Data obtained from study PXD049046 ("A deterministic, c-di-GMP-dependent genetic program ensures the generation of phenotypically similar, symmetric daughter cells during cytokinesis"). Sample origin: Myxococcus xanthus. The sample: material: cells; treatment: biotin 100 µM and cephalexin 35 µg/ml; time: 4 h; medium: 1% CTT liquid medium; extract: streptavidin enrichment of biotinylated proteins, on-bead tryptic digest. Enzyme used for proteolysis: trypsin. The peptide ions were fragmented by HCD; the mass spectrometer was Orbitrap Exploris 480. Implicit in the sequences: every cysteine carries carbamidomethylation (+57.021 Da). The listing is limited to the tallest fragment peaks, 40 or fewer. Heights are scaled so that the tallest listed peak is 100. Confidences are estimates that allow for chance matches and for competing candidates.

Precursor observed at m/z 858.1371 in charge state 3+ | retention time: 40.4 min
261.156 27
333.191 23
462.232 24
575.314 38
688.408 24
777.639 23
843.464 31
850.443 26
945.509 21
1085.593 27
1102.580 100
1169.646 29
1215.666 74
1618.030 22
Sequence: SILGPEVFVTTNVLGTQQLLEASR (prob. 90%)
Modifications: none | Elemental formula: C114H190N30O37 | Theoretical neutral mass: 2571.3908 Da | Error: -0.5 ppm | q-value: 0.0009 | Residues whose order the peaks leave open: S1-F8, V9-V13, G15-Q18, A22-R24
Peaks accounted for: y3+ (333.191), y4+ (462.232), y5+ (575.314), y6+ (688.408), y10+ (1102.580), y11+ (1215.666), b8+ (843.464)